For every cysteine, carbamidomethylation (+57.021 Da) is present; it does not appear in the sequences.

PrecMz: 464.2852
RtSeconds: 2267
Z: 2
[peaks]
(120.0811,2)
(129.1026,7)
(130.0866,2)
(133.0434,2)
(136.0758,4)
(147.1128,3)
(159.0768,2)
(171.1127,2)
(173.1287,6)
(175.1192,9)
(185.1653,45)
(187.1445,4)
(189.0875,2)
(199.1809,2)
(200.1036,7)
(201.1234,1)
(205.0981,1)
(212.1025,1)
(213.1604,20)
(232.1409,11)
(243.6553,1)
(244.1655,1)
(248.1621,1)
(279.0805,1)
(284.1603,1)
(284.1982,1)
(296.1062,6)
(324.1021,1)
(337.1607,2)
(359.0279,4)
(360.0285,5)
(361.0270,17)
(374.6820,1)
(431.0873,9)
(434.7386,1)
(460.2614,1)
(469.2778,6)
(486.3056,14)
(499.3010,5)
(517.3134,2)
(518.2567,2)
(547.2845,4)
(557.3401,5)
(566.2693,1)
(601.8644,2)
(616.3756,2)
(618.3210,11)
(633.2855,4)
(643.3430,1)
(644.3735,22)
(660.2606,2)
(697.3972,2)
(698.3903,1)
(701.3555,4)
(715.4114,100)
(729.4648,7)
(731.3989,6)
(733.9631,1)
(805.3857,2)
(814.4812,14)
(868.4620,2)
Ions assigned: 175.1192 y1, 486.3056 y4, 243.6553 y4(2+), 557.3401 y5, 644.3735 y6, 715.4114 y7, 814.4812 y8, 213.1604 b2, 284.1982 b3, 469.2778 y4-NH3, 697.3972 y7-H2O, 698.3903 y7-NH3, 185.1653 a2, 159.0768 int AS, 171.1127 int VA
Call: IVASAPTLR
Confidence: 99%
Modified residues: none; Explained intensity: 59%; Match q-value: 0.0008; Residues whose order the peaks leave open: P6-L8

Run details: Protease used: trypsin. Acquisition details: instrument Q Exactive, fragmentation HCD.